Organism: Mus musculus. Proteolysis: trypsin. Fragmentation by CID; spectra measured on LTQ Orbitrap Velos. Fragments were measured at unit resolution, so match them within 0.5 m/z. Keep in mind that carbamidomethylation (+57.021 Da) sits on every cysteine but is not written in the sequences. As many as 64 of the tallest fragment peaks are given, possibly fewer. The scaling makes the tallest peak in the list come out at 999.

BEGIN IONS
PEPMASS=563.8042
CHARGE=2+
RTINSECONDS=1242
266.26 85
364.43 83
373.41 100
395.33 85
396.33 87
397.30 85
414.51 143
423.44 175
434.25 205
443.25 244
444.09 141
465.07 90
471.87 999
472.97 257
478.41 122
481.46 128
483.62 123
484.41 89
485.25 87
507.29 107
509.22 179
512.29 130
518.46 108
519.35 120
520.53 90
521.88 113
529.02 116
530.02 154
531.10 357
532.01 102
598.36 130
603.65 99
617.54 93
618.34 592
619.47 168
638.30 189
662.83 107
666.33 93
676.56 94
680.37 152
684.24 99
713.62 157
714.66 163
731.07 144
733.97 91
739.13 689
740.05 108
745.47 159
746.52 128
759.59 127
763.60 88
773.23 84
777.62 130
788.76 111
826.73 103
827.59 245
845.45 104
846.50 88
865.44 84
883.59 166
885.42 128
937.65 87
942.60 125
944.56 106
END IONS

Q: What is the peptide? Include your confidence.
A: IAGPGLSSCVR[+10.0083]
Assignment confidence: 99%
Other possibilities: none

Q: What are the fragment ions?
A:
443.25 y8 2+
444.09 y3
471.87 y9 2+
507.29 y10 2+
509.22 b6
531.10 y4
532.01 y4 13C
618.34 y5
619.47 y5 13C
885.42 y8

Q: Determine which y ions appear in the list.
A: y3, y4, y5, y8, y9 and y10.

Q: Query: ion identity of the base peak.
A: Ion: y9 2+. m/z: 471.87. Corresponds to the last 9 residues (GPGLSSCVR), charge 2+.

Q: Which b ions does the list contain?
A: b6.

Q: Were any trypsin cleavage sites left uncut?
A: None present.